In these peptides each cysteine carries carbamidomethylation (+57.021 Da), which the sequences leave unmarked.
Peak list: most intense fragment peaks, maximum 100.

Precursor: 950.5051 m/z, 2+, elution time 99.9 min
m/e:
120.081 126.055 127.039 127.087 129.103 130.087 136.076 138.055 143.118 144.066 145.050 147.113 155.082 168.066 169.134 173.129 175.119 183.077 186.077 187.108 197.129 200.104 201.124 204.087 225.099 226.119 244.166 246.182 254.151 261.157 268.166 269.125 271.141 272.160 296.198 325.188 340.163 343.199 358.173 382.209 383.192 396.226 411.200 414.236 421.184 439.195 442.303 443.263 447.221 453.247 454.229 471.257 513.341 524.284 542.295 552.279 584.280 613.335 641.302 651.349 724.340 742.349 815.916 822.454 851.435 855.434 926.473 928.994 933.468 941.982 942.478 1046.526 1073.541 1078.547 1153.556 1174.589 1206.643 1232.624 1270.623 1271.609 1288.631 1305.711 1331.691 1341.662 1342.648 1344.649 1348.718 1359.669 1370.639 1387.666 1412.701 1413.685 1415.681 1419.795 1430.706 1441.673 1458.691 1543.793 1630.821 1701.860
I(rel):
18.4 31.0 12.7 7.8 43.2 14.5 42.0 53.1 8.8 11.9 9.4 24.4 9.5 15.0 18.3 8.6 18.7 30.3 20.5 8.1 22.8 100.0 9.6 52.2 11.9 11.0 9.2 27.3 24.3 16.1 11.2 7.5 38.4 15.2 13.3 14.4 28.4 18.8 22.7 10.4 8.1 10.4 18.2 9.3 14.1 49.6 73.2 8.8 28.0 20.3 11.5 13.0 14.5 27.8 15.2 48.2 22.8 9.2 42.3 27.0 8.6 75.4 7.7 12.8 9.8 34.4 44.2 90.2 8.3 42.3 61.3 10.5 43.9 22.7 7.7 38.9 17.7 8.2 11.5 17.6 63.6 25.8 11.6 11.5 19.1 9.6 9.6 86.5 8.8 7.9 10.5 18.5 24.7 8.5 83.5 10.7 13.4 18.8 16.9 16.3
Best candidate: ADVSHIAKSDEYAAPVVK (0.75) / none of these (0.25)
Peak labels:
y1-H2O: 129.10
y1-NH3: 130.09
imm. Y: 136.08
y1: 147.11
y2: 246.18
y4: 442.30
y5: 513.34
b8: 822.45
p-NH3(2+): 941.98
p-NH3(2+) iso1: 942.48
y10: 1078.55
b11: 1153.56
y11: 1206.64
b13-NH3: 1370.64
b13: 1387.67
a14: 1430.71
b14-NH3: 1441.67
b14: 1458.69

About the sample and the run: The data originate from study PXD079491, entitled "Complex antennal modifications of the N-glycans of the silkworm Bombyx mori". The sample was sourced from Bombyx mori. The sample: extract: HILIC glycopeptide enrichment, trypsin in-solution digest. Peptides were produced with trypsin as the protease. Run on Q Exactive HF, fragmented with HCD.